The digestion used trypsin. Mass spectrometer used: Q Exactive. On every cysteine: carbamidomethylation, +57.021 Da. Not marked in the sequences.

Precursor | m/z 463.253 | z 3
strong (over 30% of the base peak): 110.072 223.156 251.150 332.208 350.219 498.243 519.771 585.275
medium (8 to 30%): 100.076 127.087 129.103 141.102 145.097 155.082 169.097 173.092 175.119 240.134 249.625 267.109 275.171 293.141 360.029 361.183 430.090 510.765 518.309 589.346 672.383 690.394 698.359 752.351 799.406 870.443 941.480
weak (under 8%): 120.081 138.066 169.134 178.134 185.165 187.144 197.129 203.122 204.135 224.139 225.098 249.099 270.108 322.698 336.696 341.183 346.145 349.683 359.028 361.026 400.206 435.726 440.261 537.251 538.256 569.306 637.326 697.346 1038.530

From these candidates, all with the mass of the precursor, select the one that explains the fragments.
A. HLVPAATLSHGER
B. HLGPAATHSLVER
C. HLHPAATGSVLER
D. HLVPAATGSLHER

Answer: A (HLVPAATLSHGER).

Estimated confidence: secure
Annotated peaks: imm(H) = 110.07 | PA-CO internal = 141.10 | AT-CO internal = 145.10 | AT-H2O internal = 155.08 | PA internal = 169.10 | VP-CO internal = 169.13 | AT internal = 173.09 | y1 = 175.12 | VP internal = 197.13 | a2 = 223.16 | b4++ = 224.14 | SH internal = 225.10 | PAA internal = 240.13 | y4++ = 249.63 | b2 = 251.15 | y5++ = 293.14 | b3-H2O = 332.21 | b7-H2O++ = 336.70 | PAAT internal = 341.18 | y6++ = 349.68 | b3 = 350.22 | y3 = 361.18 | y7++ = 400.21 | y8++ = 435.73 | y4 = 498.24 | y10-H2O++ = 510.77 | b5 = 518.31 | y10++ = 519.77 | y11++ = 569.31 | y5 = 585.28 | b6 = 589.35 | b7-H2O = 672.38 | b7 = 690.39 | y6 = 698.36 | y7 = 799.41 | y8 = 870.44 | y9 = 941.48 | y10 = 1038.53